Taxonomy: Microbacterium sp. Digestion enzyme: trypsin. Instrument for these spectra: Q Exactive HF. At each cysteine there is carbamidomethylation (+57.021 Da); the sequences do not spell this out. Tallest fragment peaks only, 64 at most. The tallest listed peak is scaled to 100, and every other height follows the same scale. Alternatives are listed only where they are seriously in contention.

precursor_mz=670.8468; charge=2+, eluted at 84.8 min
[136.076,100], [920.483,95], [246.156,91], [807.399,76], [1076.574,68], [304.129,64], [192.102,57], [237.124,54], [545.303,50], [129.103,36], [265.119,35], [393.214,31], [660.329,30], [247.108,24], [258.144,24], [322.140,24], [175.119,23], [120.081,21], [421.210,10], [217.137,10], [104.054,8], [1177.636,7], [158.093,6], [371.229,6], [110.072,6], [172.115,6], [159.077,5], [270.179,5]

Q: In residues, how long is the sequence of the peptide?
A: 12 residues.

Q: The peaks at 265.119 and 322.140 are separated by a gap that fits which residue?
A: The peaks are 57.021 apart, matching glycine (G) with residue mass 57.021.

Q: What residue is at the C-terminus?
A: Arginine, symbol R.

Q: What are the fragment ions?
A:
- imm. F, 120.081
- imm. Y, 136.076
- y1-17, 158.093
- internal-TG, 159.077
- y1, 175.119
- a2, 237.124
- y2, 246.156
- b2-18, 247.108
- internal-TGV, 258.144
- b2, 265.119
- internal-GVL, 270.179
- b3-18, 304.129
- b3, 322.140
- internal-TGVL, 371.229
- a4, 393.214
- b4, 421.210
- y5, 545.303
- y6, 660.329
- y7, 807.399
- y8, 920.483
- y10, 1076.574

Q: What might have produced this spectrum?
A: YTGVLFDALDAR [99%]

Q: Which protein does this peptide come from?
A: Peroxide stress protein YaaA (yaaA, A0AAD3X476, Microbacterium maritypicum), residues 83 to 94; the same sequence is also encoded elsewhere (other genes: 1).

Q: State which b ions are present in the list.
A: b2, b3 and b4.

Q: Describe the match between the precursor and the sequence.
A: The calculated m/z comes out at 670.8459, for an error of +1.4 ppm.